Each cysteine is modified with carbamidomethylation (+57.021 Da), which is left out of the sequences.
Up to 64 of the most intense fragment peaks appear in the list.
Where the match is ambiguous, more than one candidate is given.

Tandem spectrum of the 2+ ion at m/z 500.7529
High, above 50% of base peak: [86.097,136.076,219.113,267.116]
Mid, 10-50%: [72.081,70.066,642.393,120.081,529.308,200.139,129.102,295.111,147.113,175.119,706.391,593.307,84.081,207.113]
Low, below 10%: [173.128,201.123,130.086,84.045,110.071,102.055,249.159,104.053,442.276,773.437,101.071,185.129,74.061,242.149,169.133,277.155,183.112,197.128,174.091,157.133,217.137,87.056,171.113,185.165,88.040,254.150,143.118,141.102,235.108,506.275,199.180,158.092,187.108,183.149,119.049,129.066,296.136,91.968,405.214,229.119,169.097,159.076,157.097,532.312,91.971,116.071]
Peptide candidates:
* YMLSAIM(ox)R, probability 95%
Precursor mass error: +3.1 ppm
Observed mass: 999.491 Da
Peak labels: 175.12 = y(1) | 506.28 = y(4) | 593.31 = y(5) | 706.39 = y(6) | 295.11 = b(2) | 158.09 = y(1)-NH3 | 442.28 = y(4)-CH4SO | 529.31 = y(5)-CH4SO | 642.39 = y(6)-CH4SO | 773.44 = y(7)-CH4SO | 267.12 = a(2) | 157.13 = int. AI-CO | 159.08 = int. SA | 173.13 = int. LS-CO | 183.11 = int. LS-H2O | 185.13 = int. AI | 201.12 = int. LS | 86.10 = imm(L/I) | 104.05 = imm(M) | 136.08 = imm(Y)

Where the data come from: The protein sample was treated with trypsin for digestion. Fragment spectra were generated by HCD and measured on Q Exactive.